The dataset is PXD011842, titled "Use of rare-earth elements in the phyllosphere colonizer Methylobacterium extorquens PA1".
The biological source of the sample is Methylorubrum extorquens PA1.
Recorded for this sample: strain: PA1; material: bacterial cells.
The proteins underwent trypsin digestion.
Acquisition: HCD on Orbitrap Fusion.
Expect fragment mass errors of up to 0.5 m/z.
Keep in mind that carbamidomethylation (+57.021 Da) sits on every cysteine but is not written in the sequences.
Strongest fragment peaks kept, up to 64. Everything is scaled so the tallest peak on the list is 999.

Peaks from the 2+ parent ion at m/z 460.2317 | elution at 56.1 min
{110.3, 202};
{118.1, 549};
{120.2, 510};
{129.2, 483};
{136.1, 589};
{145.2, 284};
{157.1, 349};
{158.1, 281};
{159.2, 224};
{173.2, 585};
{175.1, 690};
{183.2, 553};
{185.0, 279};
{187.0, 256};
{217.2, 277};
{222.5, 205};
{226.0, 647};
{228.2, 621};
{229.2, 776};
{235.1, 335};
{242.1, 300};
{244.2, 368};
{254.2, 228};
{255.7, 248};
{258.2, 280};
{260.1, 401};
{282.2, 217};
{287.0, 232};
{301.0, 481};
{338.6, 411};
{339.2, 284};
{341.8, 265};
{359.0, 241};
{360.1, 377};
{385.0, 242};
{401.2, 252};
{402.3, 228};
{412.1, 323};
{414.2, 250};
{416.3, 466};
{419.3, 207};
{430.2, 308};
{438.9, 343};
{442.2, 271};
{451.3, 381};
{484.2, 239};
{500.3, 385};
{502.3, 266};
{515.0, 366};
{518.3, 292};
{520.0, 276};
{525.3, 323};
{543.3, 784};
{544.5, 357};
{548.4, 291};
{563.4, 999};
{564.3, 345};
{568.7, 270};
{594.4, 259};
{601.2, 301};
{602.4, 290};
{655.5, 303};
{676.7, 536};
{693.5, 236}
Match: [+43.0058]-EKEIMQV (likely) / EK[+43.0058]EIMQV (long shot)
Source protein: Ribosome-recycling factor (frr, A9W4H6); Location: 181-187
Explained peaks (first sequence): [(118.1, "y1"), (145.2, "a1"), (173.2, "b1"), (228.2, "y2-H2O"), (301.0, "b2"), (430.2, "b3"), (451.3, "prec-H2O++"), (543.3, "b4"), (544.5, "b4 isotope")]